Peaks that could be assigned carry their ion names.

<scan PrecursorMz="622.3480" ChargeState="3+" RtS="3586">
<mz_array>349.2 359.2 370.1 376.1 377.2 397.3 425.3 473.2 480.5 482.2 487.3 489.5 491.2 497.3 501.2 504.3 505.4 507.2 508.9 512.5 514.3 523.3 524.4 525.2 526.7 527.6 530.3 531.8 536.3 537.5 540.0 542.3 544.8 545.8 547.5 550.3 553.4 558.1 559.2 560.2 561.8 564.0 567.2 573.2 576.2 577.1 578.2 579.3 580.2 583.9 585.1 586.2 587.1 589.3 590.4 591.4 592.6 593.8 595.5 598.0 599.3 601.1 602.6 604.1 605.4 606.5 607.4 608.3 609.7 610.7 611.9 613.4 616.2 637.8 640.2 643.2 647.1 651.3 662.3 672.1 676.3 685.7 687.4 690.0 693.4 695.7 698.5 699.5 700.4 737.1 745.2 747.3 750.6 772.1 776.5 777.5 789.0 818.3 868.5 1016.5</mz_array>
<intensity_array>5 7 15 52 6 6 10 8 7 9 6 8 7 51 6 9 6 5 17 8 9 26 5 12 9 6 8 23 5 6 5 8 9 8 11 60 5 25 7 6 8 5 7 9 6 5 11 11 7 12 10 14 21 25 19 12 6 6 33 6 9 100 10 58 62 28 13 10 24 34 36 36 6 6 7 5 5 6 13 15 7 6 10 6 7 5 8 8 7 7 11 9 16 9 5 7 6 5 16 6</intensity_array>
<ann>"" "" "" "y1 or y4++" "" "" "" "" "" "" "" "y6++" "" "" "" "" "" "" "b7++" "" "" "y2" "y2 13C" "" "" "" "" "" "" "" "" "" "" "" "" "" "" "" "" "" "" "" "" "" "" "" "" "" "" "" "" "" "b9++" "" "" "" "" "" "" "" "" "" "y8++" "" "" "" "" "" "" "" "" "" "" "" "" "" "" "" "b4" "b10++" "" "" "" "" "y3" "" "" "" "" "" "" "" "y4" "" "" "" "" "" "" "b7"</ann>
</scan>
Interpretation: [TMT6plex]-IM[Oxidation]ATPEQVGK[Acetyl]M[Oxidation]K[TMT6plex] - probable
PTMs: a TMT 6/10/11-plex tag on the N-terminus, oxidation on M2, acetylation on K10, oxidation on M11 and a TMT 6/10/11-plex tag on K12
Formula: C75[13C]8H143N17[15N]2O24S2
Calculated monoisotopic mass: 1864.0204 Da
Mass error: +1.0 ppm
Matched intensity: 14%
Protein match: X-ray repair cross-complementing protein 6 (XRCC6, P12956)
Location: 452-463
Taxon: Homo sapiens
Precursor neutral mass: 1864.022 Da
Order taken from the database: I1-T4, P5-E6, M11-K12

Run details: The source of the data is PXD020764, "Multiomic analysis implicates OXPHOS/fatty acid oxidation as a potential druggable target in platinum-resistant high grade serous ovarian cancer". Species: Homo sapiens. Conditions of this sample: material: cells; health: high grade serous ovarian cancer; extract: acetyl-lysine peptide enrichment (acetylome); multiplexed conditions: cell line pairs (platinum-sensitive and resistant), carboplatin 8 h, 24 h or vehicle, plus bridge channel. Protein digestion was performed with trypsin. Mass spectrometer Orbitrap Fusion, fragmentation CID. Low-resolution MS/MS; allow 0.5 m/z on fragment masses.